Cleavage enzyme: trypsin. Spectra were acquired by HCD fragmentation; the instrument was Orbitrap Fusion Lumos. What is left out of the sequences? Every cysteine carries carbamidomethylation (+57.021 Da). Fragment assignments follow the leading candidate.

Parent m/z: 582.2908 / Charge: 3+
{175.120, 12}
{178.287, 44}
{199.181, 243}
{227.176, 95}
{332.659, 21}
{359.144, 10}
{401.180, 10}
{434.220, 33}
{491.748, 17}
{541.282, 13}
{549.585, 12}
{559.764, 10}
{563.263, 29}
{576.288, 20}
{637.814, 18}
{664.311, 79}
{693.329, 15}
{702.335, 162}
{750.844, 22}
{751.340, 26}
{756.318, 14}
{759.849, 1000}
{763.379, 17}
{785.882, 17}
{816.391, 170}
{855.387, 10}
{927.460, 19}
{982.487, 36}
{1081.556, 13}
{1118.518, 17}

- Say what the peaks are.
  175.120 -> y1; 434.220 -> y3; 563.263 -> y4; 664.311 -> y5; 332.659 -> y5++; 763.379 -> y6; 1118.518 -> y9; 559.764 -> y9++; 637.814 -> y10++; 702.335 -> y11++; 759.849 -> y12++; 816.391 -> y13++; 227.176 -> b2; 982.487 -> b8; 491.748 -> b8++; 1081.556 -> b9; 541.282 -> b9++; 785.882 -> b13++; 693.329 -> y11-H2O++; 750.844 -> y12-H2O++; 751.340 -> y12-NH3++; 199.181 -> a2; 576.288 -> precursor-H2O+++; 401.180 -> internal DER

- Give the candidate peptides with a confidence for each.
  LIDERPEEVTEMQR - high

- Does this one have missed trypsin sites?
  No, none.

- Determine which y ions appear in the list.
  y1, y3, y4, y5, y6, y9, y10, y11, y12 and y13.

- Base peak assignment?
  Peak m/z 759.849 -> y12++: the last 12 residues (DERPEEVTEMQR), charge 2+.

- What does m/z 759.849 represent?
  m/z 759.849, ion y12++, the last 12 residues (DERPEEVTEMQR), charge 2+.